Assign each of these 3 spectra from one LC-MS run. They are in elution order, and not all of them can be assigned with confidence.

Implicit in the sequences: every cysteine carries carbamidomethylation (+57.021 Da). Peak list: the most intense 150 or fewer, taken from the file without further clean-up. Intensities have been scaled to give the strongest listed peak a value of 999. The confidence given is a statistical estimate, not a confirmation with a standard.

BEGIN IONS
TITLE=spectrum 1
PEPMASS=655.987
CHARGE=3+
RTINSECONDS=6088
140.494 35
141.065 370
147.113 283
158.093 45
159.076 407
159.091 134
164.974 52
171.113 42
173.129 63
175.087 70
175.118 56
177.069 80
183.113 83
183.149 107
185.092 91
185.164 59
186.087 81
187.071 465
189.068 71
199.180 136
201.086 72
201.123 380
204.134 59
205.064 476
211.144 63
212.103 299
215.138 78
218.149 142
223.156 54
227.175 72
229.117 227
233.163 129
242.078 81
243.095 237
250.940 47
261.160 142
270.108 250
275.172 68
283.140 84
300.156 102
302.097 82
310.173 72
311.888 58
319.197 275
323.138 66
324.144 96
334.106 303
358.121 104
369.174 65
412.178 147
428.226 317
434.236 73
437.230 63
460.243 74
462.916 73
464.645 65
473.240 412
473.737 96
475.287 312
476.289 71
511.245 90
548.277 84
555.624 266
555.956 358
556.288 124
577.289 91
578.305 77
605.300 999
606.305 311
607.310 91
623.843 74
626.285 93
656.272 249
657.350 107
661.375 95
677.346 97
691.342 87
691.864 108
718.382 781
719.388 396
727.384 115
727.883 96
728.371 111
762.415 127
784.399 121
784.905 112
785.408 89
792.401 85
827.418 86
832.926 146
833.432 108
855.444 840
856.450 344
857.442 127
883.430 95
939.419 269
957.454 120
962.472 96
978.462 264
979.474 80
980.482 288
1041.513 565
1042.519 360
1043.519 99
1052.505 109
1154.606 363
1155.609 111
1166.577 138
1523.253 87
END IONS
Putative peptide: GEDPNAEVLWHIGNTASR (prob. 99%)
Calculated mass: 1964.9341 Da
Explained peaks:
- y1-NH3, 158.093
- a2, 159.076
- imm. W, 159.091
- y1, 175.118
- b2, 187.071
- internal-PNA, 283.140
- internal-AEV, 300.156
- b3, 302.097
- y8 2+, 428.226
- y4, 434.236
- internal-LWH, 437.230
- y5, 548.277
- y15 3+, 555.624
- y15 3+ isotope, 555.956
- y15 3+ 2nd isotope, 556.288
- y6, 605.300
- y6 isotope, 606.305
- y6 2nd isotope, 607.310
- y12 2+, 691.864
- y7, 718.382
- y7 isotope, 719.388
- y13 2+, 727.384
- y13 2+ isotope, 727.883
- y14 2+, 784.399
- y14 2+ isotope, 784.905
- y14 2+ 2nd isotope, 785.408
- y15 2+, 832.926
- y15 2+ isotope, 833.432
- y8, 855.444
- y8 isotope, 856.450
- y9, 1041.513
- y9 isotope, 1042.519
- y9 2nd isotope, 1043.519
- y10, 1154.606
- y10 isotope, 1155.609

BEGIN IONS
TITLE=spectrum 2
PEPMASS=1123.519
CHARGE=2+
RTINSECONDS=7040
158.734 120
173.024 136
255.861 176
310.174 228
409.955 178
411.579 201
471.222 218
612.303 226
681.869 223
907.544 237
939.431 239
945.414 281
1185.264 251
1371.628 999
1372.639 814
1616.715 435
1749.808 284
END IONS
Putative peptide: LSGDGTVSGTPTDIDYDLEYK (prob. 60%); alternatively another sequence or form (prob. 40%)
Explained peaks:
- y2, 310.174
- b7-H2O, 612.303
- y7, 945.414
- y11, 1371.628
- y11 isotope, 1372.639
- y14, 1616.715

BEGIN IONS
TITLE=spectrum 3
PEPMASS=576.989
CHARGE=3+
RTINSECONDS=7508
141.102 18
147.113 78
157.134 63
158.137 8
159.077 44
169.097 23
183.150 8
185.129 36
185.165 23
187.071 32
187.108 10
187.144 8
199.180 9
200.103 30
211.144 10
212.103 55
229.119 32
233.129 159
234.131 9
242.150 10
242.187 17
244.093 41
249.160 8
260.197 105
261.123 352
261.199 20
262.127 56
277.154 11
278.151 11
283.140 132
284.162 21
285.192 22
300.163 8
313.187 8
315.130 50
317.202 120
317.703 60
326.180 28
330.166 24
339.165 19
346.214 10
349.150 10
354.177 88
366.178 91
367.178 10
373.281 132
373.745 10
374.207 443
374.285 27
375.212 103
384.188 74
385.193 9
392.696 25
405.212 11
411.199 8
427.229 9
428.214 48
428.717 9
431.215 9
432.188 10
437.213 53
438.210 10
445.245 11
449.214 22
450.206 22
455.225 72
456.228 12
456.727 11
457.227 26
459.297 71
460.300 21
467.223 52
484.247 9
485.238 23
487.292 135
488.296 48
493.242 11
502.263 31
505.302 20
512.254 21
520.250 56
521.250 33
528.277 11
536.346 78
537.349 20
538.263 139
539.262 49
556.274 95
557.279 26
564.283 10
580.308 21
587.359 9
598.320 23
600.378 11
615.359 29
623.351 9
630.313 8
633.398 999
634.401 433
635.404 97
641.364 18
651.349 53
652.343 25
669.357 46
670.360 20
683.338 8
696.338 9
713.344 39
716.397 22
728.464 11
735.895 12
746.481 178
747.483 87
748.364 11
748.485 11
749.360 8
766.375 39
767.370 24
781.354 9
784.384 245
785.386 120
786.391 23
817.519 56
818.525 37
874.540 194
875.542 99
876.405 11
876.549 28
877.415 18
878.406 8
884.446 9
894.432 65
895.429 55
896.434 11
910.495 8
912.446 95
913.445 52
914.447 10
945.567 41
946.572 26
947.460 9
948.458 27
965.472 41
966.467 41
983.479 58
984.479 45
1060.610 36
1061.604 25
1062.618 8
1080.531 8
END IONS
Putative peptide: APNATTIDAGAIPYLLK (prob. 98%)
Calculated mass: 1727.9458 Da
Explained peaks:
- a2, 141.102
- y1, 147.113
- internal-AI-CO, 157.134
- internal-AI-CO isotope, 158.137
- internal-DA-CO, 159.077
- b2, 169.097
- internal-IP-CO, 183.150
- internal-AI, 185.129
- internal-DA, 187.071
- y3 2+, 187.144
- internal-AGA, 200.103
- internal-IP, 211.144
- internal-PN, 212.103
- internal-ID, 229.119
- internal-PY-CO, 233.129
- internal-PY-CO isotope, 234.131
- internal-GAI, 242.150
- y2-H2O, 242.187
- internal-DAG, 244.093
- internal-YL-CO, 249.160
- y2, 260.197
- internal-PY, 261.123
- y2 isotope, 261.199
- internal-PY isotope, 262.127
- internal-YL, 277.154
- b3, 283.140
- internal-AGAI, 313.187
- internal-DAGA, 315.130
- y5 2+, 317.202
- y5 2+ isotope, 317.703
- a4, 326.180
- internal-TID, 330.166
- b4, 354.177
- y3, 373.281
- y6 2+, 373.745
- internal-IPY, 374.207
- y3 isotope, 374.285
- internal-IPY isotope, 375.212
- internal-PNAT, 384.188
- internal-PNAT isotope, 385.193
- a5, 427.229
- internal-TTID, 431.215
- b5-H2O, 437.213
- internal-AIPY, 445.245
- b5, 455.225
- b5 isotope, 456.228
- internal-PNATT, 485.238
- internal-IPYL, 487.292
- internal-IPYL isotope, 488.296
- a6, 528.277
- y4, 536.346
- y4 isotope, 537.349
- b6-H2O, 538.263
- b6-H2O isotope, 539.262
- b6, 556.274
- b6 isotope, 557.279
- internal-PNATTI, 598.320
- y5, 633.398
- y5 isotope, 634.401
- y5 2nd isotope, 635.404
- a7, 641.364
- b7-H2O, 651.349
- b7, 669.357
- b7 isotope, 670.360
- y6, 746.481
- y6 isotope, 747.483
- y6 2nd isotope, 748.485
- b8-H2O, 766.375
- b8, 784.384
- b8 isotope, 785.386
- b8 2nd isotope, 786.391
- y7, 817.519
- y7 isotope, 818.525
- y8, 874.540
- y8 isotope, 875.542
- y8 2nd isotope, 876.549
- a10, 884.446
- b10-H2O, 894.432
- b10-H2O isotope, 895.429
- b10-H2O 2nd isotope, 896.434
- b10, 912.446
- b10 isotope, 913.445
- b10 2nd isotope, 914.447
- b11-H2O, 965.472
- b11-H2O isotope, 966.467
- b11, 983.479
- b11 isotope, 984.479
- y10, 1060.610
- y10 isotope, 1061.604

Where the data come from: Conditions of this sample: organism: Bdellovibrio bacteriovorus; material: cells; extract: whole cell extract; method: Q Exactive, HCD, 120 min gradient. Cleaved with trypsin. Fragmented using HCD.